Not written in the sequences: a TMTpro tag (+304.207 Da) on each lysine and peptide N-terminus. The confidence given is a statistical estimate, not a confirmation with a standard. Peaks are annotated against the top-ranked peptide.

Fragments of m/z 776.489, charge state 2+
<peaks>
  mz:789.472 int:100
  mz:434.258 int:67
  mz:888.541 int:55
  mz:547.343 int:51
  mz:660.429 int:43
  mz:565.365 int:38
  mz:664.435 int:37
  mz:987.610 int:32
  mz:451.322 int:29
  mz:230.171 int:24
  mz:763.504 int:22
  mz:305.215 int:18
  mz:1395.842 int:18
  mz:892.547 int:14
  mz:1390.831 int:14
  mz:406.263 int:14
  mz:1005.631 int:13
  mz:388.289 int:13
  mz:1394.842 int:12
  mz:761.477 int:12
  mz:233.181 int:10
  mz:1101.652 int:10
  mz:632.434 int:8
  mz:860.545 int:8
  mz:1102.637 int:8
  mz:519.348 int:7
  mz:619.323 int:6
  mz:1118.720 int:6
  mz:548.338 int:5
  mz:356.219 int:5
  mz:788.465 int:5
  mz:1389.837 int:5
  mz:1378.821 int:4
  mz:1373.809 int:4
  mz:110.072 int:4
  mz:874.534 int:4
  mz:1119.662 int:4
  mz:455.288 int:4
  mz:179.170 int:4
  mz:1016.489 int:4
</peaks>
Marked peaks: [(451.322, "y1 +K"), (565.365, "y2 +N"), (664.435, "y3 +V"), (763.504, "y4 +V"), (892.547, "y5 +E"), (1005.631, "y6 +L"), (1118.720, "y7 +L"), (434.258, "b1 +E"), (547.343, "b2 +L"), (660.429, "b3 +L"), (789.472, "b4 +E"), (888.541, "b5 +V"), (987.610, "b6 +V"), (1101.652, "b7 +N"), (548.338, "y2-NH3"), (874.534, "y5-H2O"), (406.263, "a1"), (519.348, "a2"), (632.434, "a3"), (761.477, "a4"), (860.545, "a5"), (356.219, "int. LLE"), (455.288, "int. LLEV"), (305.215, "intact tag")]
Rank 1: ELLEVVNK
Certainty: 99%
Molecular formula: C58[13C]14H124N12[15N]4O20 | Calculated mass: 1550.9529 Da | Matched intensity: 81% | Bonds covered: 7 of 7 | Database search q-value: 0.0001 | Taxon: Mus musculus | Observed mass: 1550.963 Da

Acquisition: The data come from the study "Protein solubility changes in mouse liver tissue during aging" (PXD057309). The sample derives from Mus musculus. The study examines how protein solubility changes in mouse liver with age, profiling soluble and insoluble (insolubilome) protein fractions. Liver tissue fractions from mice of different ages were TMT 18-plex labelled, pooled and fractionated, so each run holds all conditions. Liver fractions run on short gels, in-gel trypsin digestion, TMT 18-plex labelling, pooled, basic pH reverse-phase offline fractionation, nano C18 acidic LC-MS/MS (90 min) in data-dependent HCD mode. Sample details: run type: fraction series; material: liver; fraction: 48. The sample was digested using trypsin. The peptide ions were fragmented by HCD; the mass spectrometer was Orbitrap Exploris 480.